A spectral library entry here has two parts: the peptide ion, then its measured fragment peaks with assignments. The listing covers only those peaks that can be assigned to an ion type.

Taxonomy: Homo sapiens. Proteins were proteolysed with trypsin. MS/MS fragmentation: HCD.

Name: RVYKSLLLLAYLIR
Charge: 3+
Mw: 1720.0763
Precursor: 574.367
data:
  635.388: 100  # y5
  748.471: 97  # y6
  861.554: 66  # y7
  564.351: 44  # y4
  547.334: 23  # b4
  860.535: 19  # b7
  747.452: 17  # b6
  487.314: 16  # b8(2+)
  974.635: 15  # y8
  199.181: 15  # internal LL-28
  430.770: 13  # b7(2+)
  227.176: 13  # internal LL
  175.119: 11  # y1
  401.286: 10  # y3
  419.238: 9  # b3
  973.627: 9  # b8
  421.767: 8  # b7-18(2+)
  365.221: 8  # b6-18(2+)
  374.231: 8  # b6(2+)
  173.128: 7  # internal SL-28
  634.368: 7  # b5
  719.456: 7  # a6
  201.124: 6  # internal SL
  308.682: 6  # b5-18(2+)
  616.358: 6  # b5-18
  348.191: 5  # internal LAY
  288.203: 5  # y2
  461.279: 4  # internal LLAY
  543.858: 3  # b9(2+)
  271.176: 2  # y2-17
  317.689: 2  # b5(2+)
  478.311: 2  # b8-18(2+)
  945.625: 2  # a8
  729.443: 2  # b6-18
  256.177: 2  # b2
  731.442: 2  # y6-17
Probability correct: 0.99

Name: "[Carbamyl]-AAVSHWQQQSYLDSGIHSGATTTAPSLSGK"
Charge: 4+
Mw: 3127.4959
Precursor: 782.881
data:
  588.336: 100  # y6
  136.076: 92  # imm. Y
  900.461: 64  # y19(2+)
  823.385: 55  # b7
  843.917: 50  # y18(2+)
  186.087: 49  # b2
  129.102: 43  # y1-18
  115.051: 43  # b1
  147.113: 36  # y1
  951.443: 33  # b8
  1025.512: 32  # y21(2+)
  101.071: 32  # imm. Q
  760.417: 31  # y8
  583.771: 31  # b10(2+)
  981.987: 30  # y20(2+)
  786.401: 29  # y17(2+)
  110.072: 29  # imm. H
  659.380: 28  # y7
  291.166: 23  # y3
  1148.522: 23  # b10-18
  1079.517: 23  # b9
  575.263: 23  # b10-17(2+)
  1090.564: 22  # y12
  574.764: 22  # b10-18(2+)
  1177.599: 21  # y13
  285.157: 20  # b3
  657.837: 18  # y14(2+)
  130.087: 18  # y1-17
  835.403: 18  # y18-17(2+)
  201.123: 17  # internal SL
  540.251: 17  # b9(2+)
  695.319: 16  # b6
  294.670: 15  # y6(2+)
  777.394: 15  # y17-18(2+)
  173.129: 14  # internal SL-28
  1089.518: 13  # y22(2+)
  1314.650: 12  # y14
Probability correct: 0.99

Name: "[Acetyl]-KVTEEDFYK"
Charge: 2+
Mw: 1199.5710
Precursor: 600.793
data:
  129.102: 100  # y1-18
  136.075: 96  # imm. Y
  147.113: 78  # y1
  931.404: 78  # y7
  171.112: 63  # b1
  120.080: 58  # imm. F
  310.176: 51  # y2
  130.086: 50  # y1-17
  727.311: 49  # b6-17
  457.245: 31  # y3
  231.097: 30  # internal TE
  475.166: 27  # internal TEED
  1030.474: 25  # y8
  744.340: 25  # b6
  143.118: 23  # a1
  572.274: 17  # y4
  701.312: 16  # y5
  830.353: 16  # y6
  242.185: 16  # a2
  252.169: 9  # b2-18
  592.277: 9  # p-17(2+)
  360.139: 8  # internal TEE
  913.400: 6  # y7-18
  245.077: 6  # internal ED
  201.123: 5  # internal VT
Probability correct: 0.99

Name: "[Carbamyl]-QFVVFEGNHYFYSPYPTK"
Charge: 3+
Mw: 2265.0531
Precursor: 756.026
data:
  172.072: 100  # b1
  345.213: 77  # y3
  319.140: 66  # b2
  120.081: 61  # imm. F
  136.076: 54  # imm. Y
  924.934: 42  # y15(2+)
  144.077: 37  # a1
  147.113: 34  # y1
  875.399: 33  # y14(2+)
  101.071: 27  # imm. Q
  129.102: 26  # y1-18
  110.072: 26  # imm. H
  418.208: 20  # b3
  605.331: 20  # y5
  401.181: 20  # b3-17
  130.086: 19  # y1-17
  1002.494: 17  # y8
  219.149: 16  # internal FV-28
  171.113: 16  # internal PT-28
  1048.006: 16  # y17(2+)
  692.363: 15  # y6
  302.114: 15  # b2-17
  247.144: 15  # internal FV
  974.467: 15  # y16(2+)
  1165.556: 15  # y9
  737.347: 11  # y12(2+)
  102.055: 11  # imm. E
  327.203: 10  # y3-18
  801.863: 9  # y13(2+)
  199.108: 9  # internal PT
  248.163: 9  # y2
  793.356: 7  # y13-17(2+)
Probability correct: 0.99

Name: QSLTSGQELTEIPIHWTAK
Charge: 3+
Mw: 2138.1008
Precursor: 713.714
data:
  852.480: 100  # y7
  1195.661: 25  # y10
  426.744: 22  # y7(2+)
  642.341: 21  # y5
  505.281: 17  # y4
  813.379: 17  # b8-18
  965.564: 16  # y8
  1094.610: 14  # y9
  413.206: 13  # b4-17
  231.100: 9  # internal TE
  855.459: 9  # y15(2+)
  814.370: 9  # b8-17
  684.337: 8  # b7-18
  215.141: 8  # internal LT
  635.337: 8  # internal PIHWT
  811.935: 7  # y14(2+)
  348.206: 7  # internal PIH
  319.199: 7  # y3
  216.100: 7  # b2
  311.174: 7  # b3-18
  402.165: 6  # internal SGQE
  198.089: 6  # b2-18
  483.287: 6  # y8(2+)
  755.427: 6  # y6
  834.465: 6  # y7-18
  188.105: 6  # a2
  926.467: 6  # b9-18
  324.148: 6  # internal HW
  329.184: 6  # b3
  197.130: 5  # internal LT-18
  412.222: 5  # b4-18
  905.981: 5  # y16(2+)
  312.158: 5  # b3-17
  706.373: 5  # internal PIHWTA
  315.132: 5  # internal GQE
  831.398: 5  # b8
  326.172: 5  # internal ELT-18
  187.146: 5  # internal LT-28
  707.710: 5  # p-18(3+)
  110.073: 5  # imm. H
  534.288: 4  # internal PIHW
  344.184: 4  # internal ELT
  218.152: 4  # y2
  186.089: 4  # internal GQ
  129.104: 4  # y1-18
  258.111: 4  # internal QE
Probability correct: 0.99

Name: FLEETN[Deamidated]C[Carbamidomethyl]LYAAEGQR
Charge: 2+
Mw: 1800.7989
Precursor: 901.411
data:
  233.165: 100  # a2
  120.081: 81  # imm. F
  261.159: 75  # b2
  1182.521: 55  # y10
  631.315: 53  # y6
  794.378: 44  # y7
  1283.568: 42  # y11
  560.279: 36  # y5
  360.198: 34  # y3
  907.464: 32  # y8
  136.075: 31  # imm. Y
  390.202: 26  # b3
  259.091: 25  # internal EE
  102.055: 25  # imm. E
  1067.492: 24  # y9
  489.243: 23  # y4
  1412.611: 22  # y12
  175.119: 21  # y1
  243.133: 19  # internal LE
  1541.648: 18  # y13
  101.071: 14  # imm. Q
  519.244: 12  # b4
  215.139: 11  # internal LE-28
  342.129: 10  # internal EET-18
  213.087: 10  # internal ET-18
  360.142: 10  # internal EET
  642.287: 9  # y11(2+)
  241.081: 9  # internal EE-18
  231.097: 8  # internal ET
  372.179: 8  # internal LEE
  892.403: 7  # p-18(2+)
  1523.630: 7  # y13-18
  620.290: 7  # b5
  258.109: 6  # internal AEG
  133.043: 5  # imm. C(cam)
Probability correct: 0.99